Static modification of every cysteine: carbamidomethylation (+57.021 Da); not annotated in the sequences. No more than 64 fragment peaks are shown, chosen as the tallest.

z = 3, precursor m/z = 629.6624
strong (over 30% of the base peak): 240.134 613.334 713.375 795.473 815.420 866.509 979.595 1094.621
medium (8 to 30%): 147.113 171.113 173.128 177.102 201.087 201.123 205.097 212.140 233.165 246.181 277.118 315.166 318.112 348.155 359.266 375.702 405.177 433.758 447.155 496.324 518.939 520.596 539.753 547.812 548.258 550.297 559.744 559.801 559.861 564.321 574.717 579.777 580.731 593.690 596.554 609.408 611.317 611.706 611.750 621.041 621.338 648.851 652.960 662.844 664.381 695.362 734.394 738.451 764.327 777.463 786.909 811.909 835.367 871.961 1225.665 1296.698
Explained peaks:
| m/z | ion |
|---|---|
| 147.113 | y1 |
| 246.181 | y2 |
| 359.266 | y3 |
| 496.324 | y4 |
| 609.408 | y5 |
| 738.451 | y6 |
| 795.473 | y7 |
| 866.509 | y8 |
| 433.758 | y8²⁺ |
| 979.595 | y9 |
| 1094.621 | y10 |
| 547.812 | y10²⁺ |
| 1225.665 | y11 |
| 613.334 | y11²⁺ |
| 1296.698 | y12 |
| 648.851 | y12²⁺ |
| 713.375 | y13²⁺ |
| 786.909 | y14²⁺ |
| 815.420 | y15²⁺ |
| 871.961 | y16²⁺ |
| 315.166 | b4 |
| 777.463 | y7-H2O |
| 240.134 | b3-H2O |
| 171.113 | int. LG |
| 173.128 | int. SL-CO |
| 177.102 | int. GF-CO |
| 201.087 | int. EA |
| 201.123 | int. SL |
| 205.097 | int. GF |
| 277.118 | int. FE |
| 318.112 | int. AMD |
| 348.155 | int. FEA |
| 405.177 | int. GFEA |
| 447.155 | int. EAMD |
Peptide: GSLGFEAMDLAGELHLVK (99%)
Modifications: none
Precursor mass error: +2.4 ppm
Matched intensity: 71%
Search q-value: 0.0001
Measured neutral mass: 1885.965 Da
Order not shown by the fragments: G1-S2

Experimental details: The sample was sourced from Toxoplasma gondii ME49. Biotinylated proteins enriched on streptavidin magnetic beads, separated by SDS-PAGE, in-gel reduced, alkylated and trypsin-digested; peptides analysed by LC-MS/MS on Orbitrap Astral and Orbitrap Eclipse. Sample details: extract: streptavidin enrichment of biotinylated proteins, in-gel tryptic digest. Digestion protease: trypsin.